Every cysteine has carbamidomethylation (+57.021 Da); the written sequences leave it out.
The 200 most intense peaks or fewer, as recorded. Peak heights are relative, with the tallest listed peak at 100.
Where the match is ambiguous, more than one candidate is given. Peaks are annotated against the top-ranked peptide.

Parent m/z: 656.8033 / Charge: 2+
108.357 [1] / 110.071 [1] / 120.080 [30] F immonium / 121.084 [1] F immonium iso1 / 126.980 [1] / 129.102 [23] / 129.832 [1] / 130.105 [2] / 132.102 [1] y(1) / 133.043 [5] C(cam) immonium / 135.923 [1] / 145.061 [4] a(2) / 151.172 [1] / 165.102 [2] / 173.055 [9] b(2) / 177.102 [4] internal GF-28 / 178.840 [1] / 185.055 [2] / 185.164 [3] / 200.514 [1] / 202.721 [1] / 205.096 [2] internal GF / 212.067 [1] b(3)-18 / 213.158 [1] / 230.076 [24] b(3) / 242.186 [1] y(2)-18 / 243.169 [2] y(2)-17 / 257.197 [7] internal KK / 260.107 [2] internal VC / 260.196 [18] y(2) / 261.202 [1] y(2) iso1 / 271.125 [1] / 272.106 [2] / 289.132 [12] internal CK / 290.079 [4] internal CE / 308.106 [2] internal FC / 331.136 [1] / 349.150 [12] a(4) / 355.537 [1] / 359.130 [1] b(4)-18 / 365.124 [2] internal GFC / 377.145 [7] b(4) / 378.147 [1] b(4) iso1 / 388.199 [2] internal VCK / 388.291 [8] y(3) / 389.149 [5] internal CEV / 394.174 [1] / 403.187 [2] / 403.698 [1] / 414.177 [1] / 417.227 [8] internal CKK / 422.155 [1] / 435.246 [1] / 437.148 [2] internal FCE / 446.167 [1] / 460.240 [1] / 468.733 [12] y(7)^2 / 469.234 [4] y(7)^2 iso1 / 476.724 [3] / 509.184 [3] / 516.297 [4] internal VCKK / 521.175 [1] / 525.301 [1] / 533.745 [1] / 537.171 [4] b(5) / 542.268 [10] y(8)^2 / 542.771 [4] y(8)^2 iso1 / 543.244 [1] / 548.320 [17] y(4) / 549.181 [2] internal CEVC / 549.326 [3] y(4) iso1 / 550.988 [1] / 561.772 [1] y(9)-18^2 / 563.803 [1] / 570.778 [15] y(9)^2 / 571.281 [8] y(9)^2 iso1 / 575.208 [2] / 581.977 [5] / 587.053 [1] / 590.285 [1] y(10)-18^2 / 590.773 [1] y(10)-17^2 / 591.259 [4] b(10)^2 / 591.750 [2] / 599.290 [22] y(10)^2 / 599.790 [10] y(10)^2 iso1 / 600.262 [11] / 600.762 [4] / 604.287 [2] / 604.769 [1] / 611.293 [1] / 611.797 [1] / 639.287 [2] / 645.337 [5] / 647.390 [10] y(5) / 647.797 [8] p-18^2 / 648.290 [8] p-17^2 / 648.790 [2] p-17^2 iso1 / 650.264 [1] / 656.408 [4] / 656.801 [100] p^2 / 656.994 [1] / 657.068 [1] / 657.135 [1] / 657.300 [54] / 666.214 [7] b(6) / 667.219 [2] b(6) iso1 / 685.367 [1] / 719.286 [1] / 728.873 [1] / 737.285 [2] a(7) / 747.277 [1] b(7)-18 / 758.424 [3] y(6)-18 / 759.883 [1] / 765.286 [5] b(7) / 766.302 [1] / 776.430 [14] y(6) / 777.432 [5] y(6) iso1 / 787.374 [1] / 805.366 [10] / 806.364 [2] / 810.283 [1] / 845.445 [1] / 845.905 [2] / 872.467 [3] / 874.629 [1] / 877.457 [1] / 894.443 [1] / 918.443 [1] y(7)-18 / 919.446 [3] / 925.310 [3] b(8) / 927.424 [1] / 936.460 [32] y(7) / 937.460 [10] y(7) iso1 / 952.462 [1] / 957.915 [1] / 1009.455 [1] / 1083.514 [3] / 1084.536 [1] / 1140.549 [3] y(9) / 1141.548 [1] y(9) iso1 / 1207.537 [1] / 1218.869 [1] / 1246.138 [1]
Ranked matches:
* DGGFCEVCKKL, probability 99%
Precursor mass error: -2.4 ppm | From protein: Prosaposin (PSAP, P07602) | Location: 405-415 | Protein's organism: Homo sapiens | Order not fixed by the main ion series: none

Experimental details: The analysed material came from Homo sapiens. Peptides were fragmented with HCD.